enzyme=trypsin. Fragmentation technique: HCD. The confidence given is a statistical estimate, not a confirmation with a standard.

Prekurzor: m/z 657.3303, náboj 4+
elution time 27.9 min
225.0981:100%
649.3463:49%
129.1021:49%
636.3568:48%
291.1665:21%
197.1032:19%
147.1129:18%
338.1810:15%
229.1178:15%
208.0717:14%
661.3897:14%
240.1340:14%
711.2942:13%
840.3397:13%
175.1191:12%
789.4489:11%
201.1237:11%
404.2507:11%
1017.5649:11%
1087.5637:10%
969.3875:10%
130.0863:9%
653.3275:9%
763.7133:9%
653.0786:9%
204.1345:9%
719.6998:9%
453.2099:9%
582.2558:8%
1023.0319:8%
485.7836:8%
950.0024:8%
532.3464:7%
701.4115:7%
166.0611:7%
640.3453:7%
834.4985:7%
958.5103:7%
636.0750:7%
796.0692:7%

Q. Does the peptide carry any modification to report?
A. No, there is none to report.

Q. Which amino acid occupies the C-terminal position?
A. Lysine, K.

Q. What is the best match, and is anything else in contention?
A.
#1 SHLDEEEEQQKQKDLQEKISGK - very high, 99%

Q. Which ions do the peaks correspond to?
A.
129.10 → y(1)-H2O
130.09 → y(1)-NH3
147.11 → y(1)
197.10 → a(2)
201.12 → int. IS
204.13 → y(2)
225.10 → b(2)
229.12 → int. LD
291.17 → y(3)
338.18 → b(3)
404.25 → y(4)
453.21 → b(4)
532.35 → y(5)
582.26 → b(5)
653.08 → parent-NH3++++
653.33 → parent-NH3++++ iso1
661.39 → y(6)
701.41 → y(12)++
711.29 → b(6)
763.71 → y(19)+++
789.45 → y(7)
840.34 → b(7)
950.00 → y(16)-NH3++
958.51 → y(16)++
969.39 → b(8)
1017.56 → y(9)
1023.03 → y(17)++
1087.56 → y(18)++

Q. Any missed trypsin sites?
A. The chain stayed uncut after K11, K13 and K18, which makes 3.

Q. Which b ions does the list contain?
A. b2, b3, b4, b5, b6, b7 and b8.

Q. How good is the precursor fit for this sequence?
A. m/z (calc) = 657.3293; error = +1.5 ppm.

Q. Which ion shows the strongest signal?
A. That peak, m/z 225.0981, is b(2): the first 2 residues (SH), charge 1+.